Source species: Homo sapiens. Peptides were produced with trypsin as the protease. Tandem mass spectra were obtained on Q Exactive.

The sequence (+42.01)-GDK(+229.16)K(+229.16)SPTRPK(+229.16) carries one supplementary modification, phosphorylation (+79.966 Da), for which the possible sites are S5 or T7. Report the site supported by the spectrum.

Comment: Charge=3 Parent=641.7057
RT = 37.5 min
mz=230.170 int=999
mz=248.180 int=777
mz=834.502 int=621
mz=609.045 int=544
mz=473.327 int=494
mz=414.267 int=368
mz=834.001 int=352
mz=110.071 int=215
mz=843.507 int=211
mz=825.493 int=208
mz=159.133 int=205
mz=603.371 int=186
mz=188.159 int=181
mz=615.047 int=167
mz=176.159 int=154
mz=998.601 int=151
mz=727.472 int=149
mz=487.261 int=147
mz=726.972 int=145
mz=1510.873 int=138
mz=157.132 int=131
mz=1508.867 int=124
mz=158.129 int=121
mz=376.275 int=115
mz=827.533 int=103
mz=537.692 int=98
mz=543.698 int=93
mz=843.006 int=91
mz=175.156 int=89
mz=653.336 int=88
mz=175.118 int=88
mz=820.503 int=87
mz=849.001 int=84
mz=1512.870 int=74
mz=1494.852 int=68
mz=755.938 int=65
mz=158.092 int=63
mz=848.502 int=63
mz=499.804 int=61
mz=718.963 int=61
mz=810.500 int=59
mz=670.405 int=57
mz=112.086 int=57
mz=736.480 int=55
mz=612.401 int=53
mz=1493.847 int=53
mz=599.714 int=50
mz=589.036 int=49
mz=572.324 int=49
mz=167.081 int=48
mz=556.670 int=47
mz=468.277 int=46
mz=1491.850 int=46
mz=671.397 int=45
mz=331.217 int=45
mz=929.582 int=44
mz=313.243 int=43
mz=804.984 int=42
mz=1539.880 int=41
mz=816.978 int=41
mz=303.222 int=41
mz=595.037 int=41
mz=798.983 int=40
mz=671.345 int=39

The modification is assigned to S5: (+42.01)-GDK(+229.16)K(+229.16)S(+79.97)PTRPK(+229.16). It is S5, and not T7, that fits y5(2+) at 414.267 and y5 at 827.533.

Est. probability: 0.99
Matched peaks: 112.086 -> immonium R-17, 230.170 -> whole tag, 376.275 -> y1, 414.267 -> y5(2+), 473.327 -> y2, 499.804 -> b5-98(2+), 572.324 -> b3, 609.045 -> precursor-98(3+), 612.401 -> y3-17, 810.500 -> y5-17, 827.533 -> y5, 929.582 -> b4, 998.601 -> b5-98